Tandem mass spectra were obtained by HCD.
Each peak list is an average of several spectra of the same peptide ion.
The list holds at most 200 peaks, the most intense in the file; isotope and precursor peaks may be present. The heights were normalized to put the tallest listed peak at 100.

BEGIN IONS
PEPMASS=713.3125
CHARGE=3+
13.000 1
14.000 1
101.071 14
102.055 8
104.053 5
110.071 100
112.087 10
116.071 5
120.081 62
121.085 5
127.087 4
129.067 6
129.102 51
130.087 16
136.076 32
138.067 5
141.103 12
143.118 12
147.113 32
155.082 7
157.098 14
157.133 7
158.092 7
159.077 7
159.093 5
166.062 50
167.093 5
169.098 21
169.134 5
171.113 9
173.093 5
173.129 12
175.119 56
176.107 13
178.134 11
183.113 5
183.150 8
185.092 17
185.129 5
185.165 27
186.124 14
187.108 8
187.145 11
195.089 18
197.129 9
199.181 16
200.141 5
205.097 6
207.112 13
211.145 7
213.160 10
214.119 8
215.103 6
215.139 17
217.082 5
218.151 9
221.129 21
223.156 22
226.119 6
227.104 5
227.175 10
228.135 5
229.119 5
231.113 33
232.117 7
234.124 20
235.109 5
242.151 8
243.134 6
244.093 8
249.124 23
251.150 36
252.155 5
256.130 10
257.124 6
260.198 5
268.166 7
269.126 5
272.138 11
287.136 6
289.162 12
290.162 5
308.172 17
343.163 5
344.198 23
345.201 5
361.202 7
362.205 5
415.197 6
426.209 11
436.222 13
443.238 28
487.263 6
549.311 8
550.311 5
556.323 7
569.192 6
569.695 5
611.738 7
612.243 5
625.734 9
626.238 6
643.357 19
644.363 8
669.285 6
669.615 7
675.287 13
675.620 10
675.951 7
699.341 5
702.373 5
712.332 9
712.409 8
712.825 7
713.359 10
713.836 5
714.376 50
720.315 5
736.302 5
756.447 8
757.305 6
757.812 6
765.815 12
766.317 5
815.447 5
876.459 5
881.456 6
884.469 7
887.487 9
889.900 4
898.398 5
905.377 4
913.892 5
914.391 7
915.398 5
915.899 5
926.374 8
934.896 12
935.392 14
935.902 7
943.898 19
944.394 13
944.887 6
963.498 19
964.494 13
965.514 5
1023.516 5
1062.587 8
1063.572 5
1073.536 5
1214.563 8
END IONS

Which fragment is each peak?
175.119 -> y1; 289.162 -> y2; 443.238 -> y4; 556.323 -> y5; 643.357 -> y6; 756.447 -> y7; 887.487 -> y8; 1073.536 -> y10; 675.620 -> y18^3+; 251.150 -> b2; 308.172 -> b3; 158.092 -> y1-17; 272.138 -> y2-17; 426.209 -> y4-17; 757.305 -> y13-18^2+; 223.156 -> a2; 242.151 -> int GLA; 268.166 -> int LPG; 269.126 -> int PGN; 101.071 -> immonium Q; 102.055 -> immonium E; 104.053 -> immonium M; 110.071 -> immonium H; 112.087 -> immonium R-17; 252.155 -> b2 isotope; 290.162 -> y2 isotope; 644.363 -> y6 isotope; 675.951 -> y18^3+ isotope; 757.812 -> y13-18^2+ isotope

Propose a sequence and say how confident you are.
  IHGLADC[+79.9663]M[+15.9949]QGEMISLPGNR: 95%